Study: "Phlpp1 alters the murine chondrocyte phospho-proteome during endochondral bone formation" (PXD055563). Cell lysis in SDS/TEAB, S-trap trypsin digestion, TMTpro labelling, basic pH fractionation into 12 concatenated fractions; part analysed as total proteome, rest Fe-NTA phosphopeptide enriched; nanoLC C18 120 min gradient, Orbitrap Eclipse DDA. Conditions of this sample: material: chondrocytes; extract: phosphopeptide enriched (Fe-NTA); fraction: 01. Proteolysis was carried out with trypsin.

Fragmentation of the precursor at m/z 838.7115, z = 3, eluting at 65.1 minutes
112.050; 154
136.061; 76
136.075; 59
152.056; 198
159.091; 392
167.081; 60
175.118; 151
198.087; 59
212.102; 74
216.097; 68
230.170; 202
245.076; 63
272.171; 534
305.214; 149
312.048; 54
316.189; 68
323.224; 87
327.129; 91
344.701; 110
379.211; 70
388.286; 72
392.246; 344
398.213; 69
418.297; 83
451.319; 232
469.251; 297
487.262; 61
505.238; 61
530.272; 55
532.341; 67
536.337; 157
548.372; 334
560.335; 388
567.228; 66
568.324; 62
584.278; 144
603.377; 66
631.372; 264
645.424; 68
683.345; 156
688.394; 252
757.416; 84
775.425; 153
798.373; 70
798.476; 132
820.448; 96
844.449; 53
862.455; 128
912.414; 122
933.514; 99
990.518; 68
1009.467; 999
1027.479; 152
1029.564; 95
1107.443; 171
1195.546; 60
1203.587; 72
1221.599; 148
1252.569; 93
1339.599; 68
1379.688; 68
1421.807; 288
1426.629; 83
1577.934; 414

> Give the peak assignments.
159.091,Imm-W
175.118,y1
198.087,SQ-H2O internal
212.102,PN internal
216.097,SQ internal
272.171,y2
305.214,whole tag
327.129,PND internal
392.246,b1
398.213,y4-H3PO4
469.251,y5-H3PO4
505.238,y10-H3PO4++
532.341,a3
560.335,b3
567.228,y5
584.278,y6-H3PO4
603.377,a4
631.372,b4
683.345,y7-H3PO4
688.394,b5
757.416,b6-H2O
775.425,b6
798.373,y8-H3PO4
844.449,b7-H2O
862.455,b7
912.414,y9-H3PO4
990.518,b8
1009.467,y10-H3PO4
1107.443,y10
1195.546,y11-H3PO4
1203.587,b11-H2O
1221.599,b11
1252.569,y12-H3PO4
1339.599,y13-H3PO4
1426.629,y14-H3PO4

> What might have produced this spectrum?
[TMTpro]-SPAAGSSQSSGWPNDVDAGS[Phospho]PR
Conf.: 0.99

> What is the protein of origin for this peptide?
Isoform NFIX2 of Nuclear factor 1 X-type (Nfix, P70257-2), residues 301 to 322 (other genes whose proteins hold it: 1).

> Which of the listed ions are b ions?
b1, b3, b4, b5, b6, b7, b8 and b11.

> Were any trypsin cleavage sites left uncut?
None were missed.

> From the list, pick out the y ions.
y1, y2, y5 and y10.